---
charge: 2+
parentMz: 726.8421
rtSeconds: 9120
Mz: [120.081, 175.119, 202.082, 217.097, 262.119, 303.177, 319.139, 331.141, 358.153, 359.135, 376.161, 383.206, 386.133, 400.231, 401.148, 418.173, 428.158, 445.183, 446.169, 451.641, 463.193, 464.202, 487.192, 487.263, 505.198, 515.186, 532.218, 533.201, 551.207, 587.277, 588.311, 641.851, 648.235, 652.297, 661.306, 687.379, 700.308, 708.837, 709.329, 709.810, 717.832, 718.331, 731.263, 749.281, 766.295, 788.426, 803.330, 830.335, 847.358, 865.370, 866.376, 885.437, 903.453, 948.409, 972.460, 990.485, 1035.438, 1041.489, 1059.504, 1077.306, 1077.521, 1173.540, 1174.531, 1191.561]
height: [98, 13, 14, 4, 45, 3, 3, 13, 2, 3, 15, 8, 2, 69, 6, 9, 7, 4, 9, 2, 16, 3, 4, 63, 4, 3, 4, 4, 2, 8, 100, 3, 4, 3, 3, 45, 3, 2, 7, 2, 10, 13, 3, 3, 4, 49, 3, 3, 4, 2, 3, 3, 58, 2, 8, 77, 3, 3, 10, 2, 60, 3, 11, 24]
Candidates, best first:
* GGFNSSDTVTSPQR, confident, 99%
Mods: none
Elemental formula: C59H93N19O24
Error: +3.8 ppm
Protein match: Proto-oncogene tyrosine-protein kinase Src (SRC, P12931)
Residues: 65-78
Organism: Homo sapiens
Precursor neutral mass: 1451.670 Da
Residues the ladder does not order: G1-F3
Ions assigned:
| m/z | ion |
|---|---|
| 175.119 | y_1 |
| 303.177 | y_2 |
| 400.231 | y_3 |
| 487.263 | y_4 |
| 588.311 | y_5 |
| 687.379 | y_6 |
| 788.426 | y_7 |
| 903.453 | y_8 |
| 990.485 | y_9 |
| 1077.521 | y_10 |
| 1191.561 | y_11 |
| 262.119 | b_3 |
| 376.161 | b_4 |
| 463.193 | b_5 |
| 766.295 | b_8 |
| 865.370 | b_9 |
| 383.206 | y_3-NH3 |
| 885.437 | y_8-H2O |
| 1059.504 | y_10-H2O |
| 1173.540 | y_11-H2O |
| 1174.531 | y_11-NH3 |
| 587.277 | y_11-H2O(2+) |
| 661.306 | y_12-NH3(2+) |
| 358.153 | b_4-H2O |
| 359.135 | b_4-NH3 |
| 445.183 | b_5-H2O |
| 446.169 | b_5-NH3 |
| 532.218 | b_6-H2O |
| 533.201 | b_6-NH3 |
| 749.281 | b_8-NH3 |
| 847.358 | b_9-H2O |
| 948.409 | b_10-H2O |
| 1035.438 | b_11-H2O |
| 717.832 | precursor-H2O(2+) |
| 718.331 | precursor-NH3(2+) |
| 202.082 | int(NS) |
| 319.139 | int(GFN) |
| 120.081 | imm(F) |
| 866.376 | b_9 isotope |

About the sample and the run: In terms of species, the sample is from Homo sapiens. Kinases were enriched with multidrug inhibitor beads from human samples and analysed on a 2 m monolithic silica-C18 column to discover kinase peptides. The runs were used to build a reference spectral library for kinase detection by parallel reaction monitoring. Sample conditions: extract: multidrug inhibitor bead kinase enrichment; method: 2 m monolithic silica-C18 column, Q Exactive. Precursor fragmentation: HCD.